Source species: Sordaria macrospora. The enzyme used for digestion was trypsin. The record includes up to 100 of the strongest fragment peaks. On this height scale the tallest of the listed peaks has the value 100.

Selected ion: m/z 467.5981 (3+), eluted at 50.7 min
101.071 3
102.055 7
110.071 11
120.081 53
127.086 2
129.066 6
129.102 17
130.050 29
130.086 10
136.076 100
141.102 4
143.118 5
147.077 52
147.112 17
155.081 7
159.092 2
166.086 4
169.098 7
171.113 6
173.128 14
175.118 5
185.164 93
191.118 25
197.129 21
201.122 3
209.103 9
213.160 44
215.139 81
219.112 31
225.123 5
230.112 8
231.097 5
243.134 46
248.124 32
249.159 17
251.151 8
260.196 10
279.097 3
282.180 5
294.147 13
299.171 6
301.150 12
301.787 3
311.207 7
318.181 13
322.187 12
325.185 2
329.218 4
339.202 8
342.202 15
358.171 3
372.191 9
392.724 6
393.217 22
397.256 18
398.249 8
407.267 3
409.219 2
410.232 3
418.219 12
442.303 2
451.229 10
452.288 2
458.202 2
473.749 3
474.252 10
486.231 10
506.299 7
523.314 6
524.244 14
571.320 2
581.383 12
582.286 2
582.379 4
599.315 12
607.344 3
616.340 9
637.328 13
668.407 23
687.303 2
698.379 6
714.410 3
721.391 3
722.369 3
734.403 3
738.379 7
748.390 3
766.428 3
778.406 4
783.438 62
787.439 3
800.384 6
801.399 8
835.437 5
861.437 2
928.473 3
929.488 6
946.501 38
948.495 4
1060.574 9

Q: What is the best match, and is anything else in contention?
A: VLEIYN(deam)SIAHLK [99%]

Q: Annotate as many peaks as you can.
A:
- 102.055: immonium E
- 110.071: immonium H
- 129.102: y1-H2O
- 130.086: y1-NH3
- 136.076: immonium Y
- 147.112: y1
- 185.164: a2
- 213.160: b2
- 260.196: y2
- 322.187: internal IAH
- 342.202: b3
- 397.256: y3
- 409.219: internal SIAH
- 473.749: y8²⁺
- 581.383: y5
- 668.407: y6
- 783.438: y7
- 928.473: y8-H2O
- 929.488: y8-NH3
- 946.501: y8

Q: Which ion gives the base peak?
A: m/z: 136.076 | Ion: immonium Y | Description: the immonium ion of tyrosine

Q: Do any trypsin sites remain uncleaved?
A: No missed sites.

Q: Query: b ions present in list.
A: b2 and b3.